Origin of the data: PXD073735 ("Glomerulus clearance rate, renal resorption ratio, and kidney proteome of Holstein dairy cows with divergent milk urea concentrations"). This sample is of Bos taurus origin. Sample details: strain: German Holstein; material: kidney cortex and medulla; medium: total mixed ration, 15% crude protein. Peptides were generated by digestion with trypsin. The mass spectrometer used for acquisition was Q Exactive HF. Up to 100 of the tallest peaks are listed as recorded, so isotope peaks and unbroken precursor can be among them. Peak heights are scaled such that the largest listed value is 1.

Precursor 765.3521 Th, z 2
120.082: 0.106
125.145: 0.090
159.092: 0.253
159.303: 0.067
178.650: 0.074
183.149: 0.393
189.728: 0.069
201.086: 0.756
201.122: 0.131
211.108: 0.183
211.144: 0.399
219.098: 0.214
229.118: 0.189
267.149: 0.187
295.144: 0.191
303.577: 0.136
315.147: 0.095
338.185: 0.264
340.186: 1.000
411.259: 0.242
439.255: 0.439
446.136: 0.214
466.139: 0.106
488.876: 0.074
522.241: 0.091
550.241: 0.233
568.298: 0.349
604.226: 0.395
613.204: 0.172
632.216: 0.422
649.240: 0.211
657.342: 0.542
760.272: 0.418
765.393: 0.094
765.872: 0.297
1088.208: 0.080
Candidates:
1) FFC(+47.98)WQIPIEVEA [90%]
Modified residues: trioxidation on C3
Backbone bonds with an ion: 6 of 11
Protein: NPC intracellular cholesterol transporter 2 (NPC2, P79345)
Taxon: Bos taurus
Peaks accounted for: PIE internal = 340.19; y(2)-H2O = 201.09; y(6) = 657.34; PIEV internal = 439.26; b(4) = 632.22; b(5) = 760.27; PIEVE internal = 568.30; Imm-W = 159.09; b(3) = 446.14; y(2) = 219.10; b(2) = 295.14; a(2) = 267.15; FC(+47.98)WQ internal = 613.20; Imm-F = 120.08; C(+47.98)WQ internal = 466.14